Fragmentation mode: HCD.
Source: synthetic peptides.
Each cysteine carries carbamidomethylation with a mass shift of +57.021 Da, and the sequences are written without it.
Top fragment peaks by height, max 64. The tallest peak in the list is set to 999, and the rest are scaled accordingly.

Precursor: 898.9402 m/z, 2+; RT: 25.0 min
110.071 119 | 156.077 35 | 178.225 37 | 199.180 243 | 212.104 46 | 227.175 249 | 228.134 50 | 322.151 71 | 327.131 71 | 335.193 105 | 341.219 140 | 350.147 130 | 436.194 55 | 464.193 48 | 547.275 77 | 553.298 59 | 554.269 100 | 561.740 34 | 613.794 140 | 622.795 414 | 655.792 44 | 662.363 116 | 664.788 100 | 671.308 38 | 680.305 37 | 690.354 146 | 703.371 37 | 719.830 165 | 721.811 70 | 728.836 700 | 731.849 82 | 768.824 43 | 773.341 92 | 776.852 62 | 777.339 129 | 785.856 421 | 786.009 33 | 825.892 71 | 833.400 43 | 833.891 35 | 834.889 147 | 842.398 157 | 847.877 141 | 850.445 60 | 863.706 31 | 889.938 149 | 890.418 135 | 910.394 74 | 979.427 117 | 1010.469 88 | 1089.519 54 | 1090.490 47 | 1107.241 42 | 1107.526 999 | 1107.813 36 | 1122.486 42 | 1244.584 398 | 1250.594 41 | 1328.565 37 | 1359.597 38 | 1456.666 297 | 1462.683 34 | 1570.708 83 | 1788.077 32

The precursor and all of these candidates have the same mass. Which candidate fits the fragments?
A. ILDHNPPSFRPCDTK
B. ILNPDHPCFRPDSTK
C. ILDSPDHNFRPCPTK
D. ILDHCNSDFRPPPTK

ILNPDHPCFRPDSTK, candidate B.

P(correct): 0.99
Fragment annotation:
m/z 110.07: imm H
m/z 199.18: a2
m/z 212.10: internal-NP
m/z 227.18: b2
m/z 228.13: internal-LN
m/z 327.13: internal-NPD
m/z 335.19: y3
m/z 341.22: b3
m/z 350.15: internal-PDH
m/z 547.28: y5
m/z 553.30: b5
m/z 554.27: y9^2
m/z 613.79: y10-18^2
m/z 622.80: y10^2
m/z 662.36: a6
m/z 671.31: y11-18^2
m/z 680.31: y11^2
m/z 690.35: b6
m/z 703.37: y6
m/z 719.83: y12-18^2
m/z 728.84: y12^2
m/z 731.85: b12^2
m/z 773.34: internal-PCFRPD
m/z 776.85: y13-18^2
m/z 777.34: y13-17^2
m/z 785.86: y13^2
m/z 825.89: b14^2
m/z 833.89: y14-17^2
m/z 842.40: y14^2
m/z 850.45: y7
m/z 889.94: prec-18^2
m/z 890.42: prec-17^2
m/z 1010.47: y8
m/z 1089.52: y9-18
m/z 1090.49: y9-17
m/z 1107.53: y9
m/z 1244.58: y10
m/z 1250.59: b10
m/z 1359.60: y11
m/z 1456.67: y12
m/z 1462.68: b12
m/z 1570.71: y13